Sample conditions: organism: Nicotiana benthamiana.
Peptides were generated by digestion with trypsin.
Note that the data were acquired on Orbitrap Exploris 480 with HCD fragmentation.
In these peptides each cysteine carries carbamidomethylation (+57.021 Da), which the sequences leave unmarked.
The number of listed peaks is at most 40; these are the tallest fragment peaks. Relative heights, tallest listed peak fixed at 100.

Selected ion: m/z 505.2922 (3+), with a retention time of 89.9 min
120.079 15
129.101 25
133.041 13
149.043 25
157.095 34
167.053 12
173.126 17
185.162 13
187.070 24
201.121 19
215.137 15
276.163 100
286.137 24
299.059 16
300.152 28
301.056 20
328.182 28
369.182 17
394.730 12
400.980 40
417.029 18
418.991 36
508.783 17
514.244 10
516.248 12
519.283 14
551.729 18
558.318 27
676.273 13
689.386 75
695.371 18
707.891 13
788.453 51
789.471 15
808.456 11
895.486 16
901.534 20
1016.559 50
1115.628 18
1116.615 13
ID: VGEIVDIVGLKDTR [high]
Modifications: none
Molecular formula: C66H116N18O22
Monoisotopic mass: 1512.8512 Da
Precursor error: +2.4 ppm
Bonds covered: 10 of 13
Residues the ladder does not order: G9-L10, K11-D12, T13-R14
What each peak is:
129.10	a2
157.10	b2
187.07	GE internal
276.16	y2
286.14	b3
300.15	GEI internal
328.18	IVD internal
394.73	y7(2+)
508.78	y9(2+)
519.28	y4
558.32	y10(2+)
689.39	y6
707.89	y13(2+)
788.45	y7
901.53	y8
1016.56	y9
1115.63	y10